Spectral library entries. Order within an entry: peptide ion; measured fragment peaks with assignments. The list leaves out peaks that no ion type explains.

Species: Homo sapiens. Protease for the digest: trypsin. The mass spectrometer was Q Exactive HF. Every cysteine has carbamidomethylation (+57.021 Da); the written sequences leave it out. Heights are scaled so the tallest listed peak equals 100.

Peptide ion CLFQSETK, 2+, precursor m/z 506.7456
120.08: 33 (imm F)
129.10: 12 (y1-H2O)
130.09: 6 (y1-NH3)
133.04: 24 (a1)
147.11: 10 (y1)
246.13: 100 (a2)
248.16: 21 (y2)
274.12: 15 (b2)
276.13: 13 (int. FQ)
359.19: 6 (y3-H2O)
421.19: 6 (b3)
464.24: 25 (y4)
574.28: 7 (y5-H2O)
575.27: 13 (y5-NH3)
592.30: 13 (y5)
739.36: 47 (y6)
852.45: 10 (y7)
Estimated probability: 0.90